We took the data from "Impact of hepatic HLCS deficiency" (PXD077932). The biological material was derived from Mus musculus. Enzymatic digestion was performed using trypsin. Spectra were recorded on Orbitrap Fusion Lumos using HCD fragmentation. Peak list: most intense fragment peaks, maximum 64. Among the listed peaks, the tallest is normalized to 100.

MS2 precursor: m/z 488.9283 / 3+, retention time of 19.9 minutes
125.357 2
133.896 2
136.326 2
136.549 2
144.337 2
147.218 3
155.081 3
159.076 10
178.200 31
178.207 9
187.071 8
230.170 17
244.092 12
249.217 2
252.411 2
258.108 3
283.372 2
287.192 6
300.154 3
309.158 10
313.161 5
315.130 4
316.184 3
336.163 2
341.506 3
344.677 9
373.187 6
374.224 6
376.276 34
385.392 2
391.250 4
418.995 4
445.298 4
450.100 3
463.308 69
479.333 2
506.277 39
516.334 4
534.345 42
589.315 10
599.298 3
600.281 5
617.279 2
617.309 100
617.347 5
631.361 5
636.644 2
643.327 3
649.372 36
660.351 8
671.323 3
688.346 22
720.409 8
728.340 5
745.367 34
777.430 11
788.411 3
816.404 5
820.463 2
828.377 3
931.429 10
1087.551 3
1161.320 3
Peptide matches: {"(+229.16)-GSDQAGADASK(+229.16)": "confident"}
Mods: a TMT 6/10/11-plex tag on the N-terminus and a TMT 6/10/11-plex tag on K11
Formula: C54[13C]8H103N15[15N]2O23
Bonds covered: 9 of 10
Protein match: Band 4.1-like protein 2 (Epb41l2, O70318)
Species: Mus musculus
Stretches of unproven order: D3-Q4
Peak assignments:
  159.076 int(AS)
  187.071 int(AD)
  230.170 cleaved tag
  244.092 int(DQ)
  258.108 int(ADA)
  287.192 b1
  315.130 int(DQA)
  316.184 y4-H2O^2
  374.224 b2
  376.276 y1
  445.298 y2-H2O
  463.308 y2
  516.334 y3-H2O
  534.345 y3
  589.315 a4
  599.298 b4-H2O
  600.281 b4-NH3
  617.309 b4
  631.361 y4-H2O
  649.372 y4
  660.351 a5
  671.323 b5-NH3
  688.346 b5
  720.409 y5
  728.340 b6-NH3
  745.367 b6
  777.430 y6
  788.411 a7
  816.404 b7
  931.429 b8